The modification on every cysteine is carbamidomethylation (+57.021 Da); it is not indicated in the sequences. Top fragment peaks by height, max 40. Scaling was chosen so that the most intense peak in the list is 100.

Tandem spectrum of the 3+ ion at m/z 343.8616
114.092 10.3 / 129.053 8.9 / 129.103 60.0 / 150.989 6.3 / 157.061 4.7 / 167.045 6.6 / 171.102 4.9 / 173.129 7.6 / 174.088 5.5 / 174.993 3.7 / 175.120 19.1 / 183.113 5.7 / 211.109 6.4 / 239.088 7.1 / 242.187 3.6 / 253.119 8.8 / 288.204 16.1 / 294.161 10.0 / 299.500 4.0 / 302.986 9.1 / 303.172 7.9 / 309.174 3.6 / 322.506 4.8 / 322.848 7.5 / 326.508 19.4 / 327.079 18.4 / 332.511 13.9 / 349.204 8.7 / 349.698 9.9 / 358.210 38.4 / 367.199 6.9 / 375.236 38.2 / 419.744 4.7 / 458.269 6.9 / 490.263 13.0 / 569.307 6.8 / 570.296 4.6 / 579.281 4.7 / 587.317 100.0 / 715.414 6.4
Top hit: NSLKPDSLR
Match confidence: very high, 99%
Close rivals: n/a
Mods: none
Monoisotopic mass: 1028.5615 Da
Share of listed intensity explained: 54%
Backbone bonds with an ion: 7 of 8
Protein match: Aldo-keto reductase family 7 member A3 (AKR7A3, O95154)
Observed mass: 1028.563 Da
Identified fragments: y5 at 587.317, y6^2 at 358.210, y3 at 375.236, y1 at 175.120, y2 at 288.204, y4 at 490.263, y5^2 at 294.161, y6-NH3^2 at 349.698, y6-H2O^2 at 349.204, y8^2 at 458.269, y5-H2O at 569.307, y6 at 715.414, a2 at 174.088, y5-NH3 at 570.296, internal LK at 242.187

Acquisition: The sample material stems from Homo sapiens. Note that fragmentation was by HCD.